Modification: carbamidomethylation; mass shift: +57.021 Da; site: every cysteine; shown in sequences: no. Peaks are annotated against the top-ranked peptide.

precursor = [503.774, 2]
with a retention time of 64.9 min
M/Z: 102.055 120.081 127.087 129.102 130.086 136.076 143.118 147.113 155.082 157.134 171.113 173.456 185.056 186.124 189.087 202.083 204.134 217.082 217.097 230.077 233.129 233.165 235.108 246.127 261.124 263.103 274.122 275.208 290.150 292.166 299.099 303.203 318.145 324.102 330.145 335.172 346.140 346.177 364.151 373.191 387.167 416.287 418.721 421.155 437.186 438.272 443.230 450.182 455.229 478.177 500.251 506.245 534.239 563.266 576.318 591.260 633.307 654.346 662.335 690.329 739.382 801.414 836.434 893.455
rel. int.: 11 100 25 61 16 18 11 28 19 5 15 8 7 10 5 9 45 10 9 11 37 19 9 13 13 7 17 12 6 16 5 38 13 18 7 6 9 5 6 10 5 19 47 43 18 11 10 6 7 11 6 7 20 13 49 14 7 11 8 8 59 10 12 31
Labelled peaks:
- y1 +K, 147.113
- y2 +G, 204.134
- y3 +V, 303.203
- y4 +I, 416.287
- y5 +C, 576.318
- y6 +Y, 739.382
- y7 +P, 836.434
- y7++, 418.721
- y8 +G, 893.455
- b2 +IG, 171.113
- b5 +PYC, 591.260
- y1-H2O, 129.102
- y1-NH3, 130.086
- y2-H2O, 186.124
- a2, 143.118
- a5, 563.266
- int. GPY, 318.145
- int. CIV, 373.191
- int. PYC, 421.155
- int. YCI, 437.186
- int. GPYC, 478.177
- int. PYCI, 534.239
- int. PYCIV, 633.307
- int. PYCIVG, 690.329
- Y immonium, 136.076
Likeliest peptide: IGPYCIVGK (99%)
PTMs: only the fixed ones; Protein: Acyl-[acyl-carrier-protein]--UDP-N-acetylglucosamine O-acyltransferase (lpxA, Q8RFU2); Position in protein: 22-30; Residues the ladder does not order: none

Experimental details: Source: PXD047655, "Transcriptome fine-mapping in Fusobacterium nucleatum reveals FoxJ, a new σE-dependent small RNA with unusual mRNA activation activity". The origin of the sample is Fusobacterium nucleatum subsp. nucleatum ATCC 23726. Recorded for this sample: strain: ATCC 23726; material: cells; genome: NZ_CP028109.1. Cleaved with trypsin. Instrument used: Orbitrap Fusion. Fragmentation used: HCD.